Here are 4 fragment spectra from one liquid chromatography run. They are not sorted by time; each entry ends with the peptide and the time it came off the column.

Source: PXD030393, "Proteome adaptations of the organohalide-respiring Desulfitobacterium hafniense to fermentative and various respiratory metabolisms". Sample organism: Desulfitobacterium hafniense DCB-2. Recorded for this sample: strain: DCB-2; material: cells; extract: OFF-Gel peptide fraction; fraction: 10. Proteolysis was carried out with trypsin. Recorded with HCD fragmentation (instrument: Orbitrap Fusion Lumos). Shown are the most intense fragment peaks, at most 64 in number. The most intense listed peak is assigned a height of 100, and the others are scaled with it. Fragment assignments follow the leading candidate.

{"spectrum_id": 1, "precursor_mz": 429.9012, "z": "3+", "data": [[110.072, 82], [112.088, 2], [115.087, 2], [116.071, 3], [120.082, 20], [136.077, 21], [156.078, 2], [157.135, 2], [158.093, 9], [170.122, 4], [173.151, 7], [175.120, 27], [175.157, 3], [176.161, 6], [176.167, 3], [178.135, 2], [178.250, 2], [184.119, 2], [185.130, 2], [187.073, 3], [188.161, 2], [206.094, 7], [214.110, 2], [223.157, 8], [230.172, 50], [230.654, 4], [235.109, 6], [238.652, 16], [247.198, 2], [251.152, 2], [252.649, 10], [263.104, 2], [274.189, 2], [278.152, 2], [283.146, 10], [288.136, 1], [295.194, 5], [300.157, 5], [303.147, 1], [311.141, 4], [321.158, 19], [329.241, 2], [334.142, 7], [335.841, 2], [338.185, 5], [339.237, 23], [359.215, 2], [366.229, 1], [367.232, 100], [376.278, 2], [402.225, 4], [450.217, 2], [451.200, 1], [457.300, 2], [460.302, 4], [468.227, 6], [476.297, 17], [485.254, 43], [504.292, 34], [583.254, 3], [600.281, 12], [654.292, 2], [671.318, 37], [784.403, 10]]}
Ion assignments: H immonium 110.072; R-NH3 immonium 112.088; F immonium 120.082; Y immonium 136.077; int IA-CO 157.135; y1-NH3 158.093; y1 175.120; b1 2+ 184.119; int IA 185.130; int AD 187.073; int HI-CO 223.157; tag ion 230.172; int DF-CO 235.109; int HI 251.152; b2 2+ 252.649; int DF 263.104; int FY-CO 283.146; int IAD 300.157; int FY 311.141; y2-NH3 321.158; int ADF 334.142; y2 338.185; a1 339.237; b1 367.232; b5 2+ 402.225; y3-NH3 468.227; a2 476.297; y3 485.254; b2 504.292; y4-NH3 583.254; y4 600.281; y5-NH3 654.292; y5 671.318; y6 784.403
Top candidate: (tmt)-HHIADFYR (prob. 99%)
RT: 56.6 min

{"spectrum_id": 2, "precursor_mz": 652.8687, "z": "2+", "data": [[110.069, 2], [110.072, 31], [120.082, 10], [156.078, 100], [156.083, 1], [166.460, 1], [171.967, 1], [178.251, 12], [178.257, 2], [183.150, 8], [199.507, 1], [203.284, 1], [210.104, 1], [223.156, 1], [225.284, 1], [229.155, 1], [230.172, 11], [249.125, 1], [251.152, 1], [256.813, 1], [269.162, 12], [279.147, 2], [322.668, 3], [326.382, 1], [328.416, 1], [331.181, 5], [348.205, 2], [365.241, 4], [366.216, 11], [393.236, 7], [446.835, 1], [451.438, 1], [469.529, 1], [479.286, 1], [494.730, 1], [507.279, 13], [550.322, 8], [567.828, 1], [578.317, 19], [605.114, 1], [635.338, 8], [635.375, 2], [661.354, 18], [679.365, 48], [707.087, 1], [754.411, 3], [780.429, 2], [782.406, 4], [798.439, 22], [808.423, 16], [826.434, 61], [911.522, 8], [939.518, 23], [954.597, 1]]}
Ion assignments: H immonium 110.072; F immonium 120.082; y1 156.078; tag ion 230.172; int TF 249.125; y2-H2O 251.152; y2 269.162; y3-H2O 348.205; a1 365.241; y3 366.216; b1 393.236; a2 479.286; b2 507.279; a3 550.322; b3 578.317; b4-H2O 661.354; b4 679.365; a5 798.439; b5-H2O 808.423; b5 826.434; a6 911.522; b6 939.518
Top candidate: (tmt)-YNATFIPLH (prob. 99%)
RT: 93.7 min

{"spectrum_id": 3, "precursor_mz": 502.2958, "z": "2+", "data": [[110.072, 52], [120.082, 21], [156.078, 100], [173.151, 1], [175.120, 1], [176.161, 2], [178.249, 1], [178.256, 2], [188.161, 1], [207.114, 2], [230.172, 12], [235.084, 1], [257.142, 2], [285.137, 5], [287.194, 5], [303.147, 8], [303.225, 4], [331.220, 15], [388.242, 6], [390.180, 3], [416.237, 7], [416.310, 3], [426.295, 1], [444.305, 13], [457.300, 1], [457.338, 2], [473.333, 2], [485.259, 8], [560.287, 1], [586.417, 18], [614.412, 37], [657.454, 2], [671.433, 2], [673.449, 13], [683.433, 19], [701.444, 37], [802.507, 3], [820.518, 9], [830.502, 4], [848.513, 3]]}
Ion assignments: H immonium 110.072; F immonium 120.082; y1 156.078; tag ion 230.172; y2-H2O 285.137; y2 303.147; a1 303.225; b1 331.220; y3 390.180; a2 416.310; b2-H2O 426.295; b2 444.305; a3 473.333; y4-H2O 485.259; y5 560.287; a4 586.417; b4 614.412; a5 673.449; b5-H2O 683.433; b5 701.444; a6 820.518; b6-H2O 830.502; b6 848.513
Top candidate: (tmt)-TLGLSFH (prob. 95%)
RT: 87.2 min

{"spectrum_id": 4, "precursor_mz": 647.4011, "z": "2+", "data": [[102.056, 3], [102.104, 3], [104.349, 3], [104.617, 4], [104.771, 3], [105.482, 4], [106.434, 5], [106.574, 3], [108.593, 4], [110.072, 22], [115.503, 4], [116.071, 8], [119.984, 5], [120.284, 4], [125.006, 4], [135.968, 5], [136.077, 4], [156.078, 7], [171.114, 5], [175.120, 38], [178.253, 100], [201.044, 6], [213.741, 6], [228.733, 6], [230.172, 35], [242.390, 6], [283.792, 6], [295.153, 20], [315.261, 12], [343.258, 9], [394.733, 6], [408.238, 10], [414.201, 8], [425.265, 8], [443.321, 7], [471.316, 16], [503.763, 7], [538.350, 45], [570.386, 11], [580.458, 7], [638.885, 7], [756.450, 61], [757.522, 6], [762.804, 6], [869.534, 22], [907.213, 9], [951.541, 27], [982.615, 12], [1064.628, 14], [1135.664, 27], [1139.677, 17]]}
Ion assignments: H immonium 110.072; int AV 171.114; y1 175.120; tag ion 230.172; y2-NH3 295.153; a1 315.261; b1 343.258; y3-NH3 408.238; y3 425.265; a3 443.321; b3 471.316; y4 538.350; b4 570.386; precursor-NH3 2+ 638.885; b6 756.450; b7 869.534; y9 951.541; b8 982.615
Top candidate: (tmt)-LGAVADIIHR (prob. 99%)
RT: 88.9 min